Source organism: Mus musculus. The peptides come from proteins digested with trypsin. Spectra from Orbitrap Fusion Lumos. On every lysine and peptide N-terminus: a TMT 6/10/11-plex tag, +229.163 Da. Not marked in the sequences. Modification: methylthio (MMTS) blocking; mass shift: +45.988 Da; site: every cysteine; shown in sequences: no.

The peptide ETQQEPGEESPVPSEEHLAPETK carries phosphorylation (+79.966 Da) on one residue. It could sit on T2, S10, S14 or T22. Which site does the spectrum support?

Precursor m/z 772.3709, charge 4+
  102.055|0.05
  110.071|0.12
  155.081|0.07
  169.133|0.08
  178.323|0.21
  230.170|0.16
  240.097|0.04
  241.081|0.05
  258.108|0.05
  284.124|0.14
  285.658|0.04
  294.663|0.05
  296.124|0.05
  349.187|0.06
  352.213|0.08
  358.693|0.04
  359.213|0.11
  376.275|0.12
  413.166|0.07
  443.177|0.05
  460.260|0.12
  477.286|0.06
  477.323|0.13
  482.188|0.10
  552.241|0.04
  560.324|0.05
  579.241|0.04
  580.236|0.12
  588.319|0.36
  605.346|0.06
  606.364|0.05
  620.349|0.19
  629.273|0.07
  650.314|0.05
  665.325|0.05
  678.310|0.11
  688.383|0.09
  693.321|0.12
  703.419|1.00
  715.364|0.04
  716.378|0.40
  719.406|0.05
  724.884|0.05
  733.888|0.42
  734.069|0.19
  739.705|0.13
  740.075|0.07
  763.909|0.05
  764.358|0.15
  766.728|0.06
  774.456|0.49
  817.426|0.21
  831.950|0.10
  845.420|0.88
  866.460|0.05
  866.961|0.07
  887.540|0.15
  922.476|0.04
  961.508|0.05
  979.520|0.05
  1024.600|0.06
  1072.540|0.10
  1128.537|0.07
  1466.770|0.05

It is S10, and not S14, that fits y(11)(2+) at 733.888, y(13)(2+) at 831.950 and y(11) at 1466.770. b(3) at 588.319, b(4) at 716.378 and b(5) at 845.420 can be matched with the modification on S10, but not with it on T2. Evidence: y(4) at 703.419, y(11)(2+) at 733.888 and y(5) at 774.456. Fits S10. Does not fit T22. The site is S10: ETQQEPGEES(+79.97)PVPSEEHLAPETK.

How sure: secure, 99%
Explained peaks: 102.055 immonium E, 110.071 immonium H, 155.081 internal PG, 230.170 cleaved tag, 240.097 internal QE-H2O, 258.108 internal QE, 284.124 internal EPG, 352.213 y(4)(2+), 359.213 b(1), 376.275 y(1), 413.166 internal EPGE, 443.177 internal PSEE, 460.260 b(2), 477.323 y(2), 560.324 a(3), 580.236 internal PSEEH, 588.319 b(3), 606.364 y(3), 688.383 a(4), 693.321 internal PSEEHL, 703.419 y(4), 716.378 b(4), 724.884 y(11)-H2O(2+), 733.888 y(11)(2+), 774.456 y(5), 817.426 a(5), 831.950 y(13)(2+), 845.420 b(5), 866.460 y(14)-H3PO4(2+), 866.961 y(14)-H3PO4(2+) isotope, 887.540 y(6), 1024.600 y(7), 1072.540 y(18)-H3PO4(2+), 1128.537 b(8), 1466.770 y(11)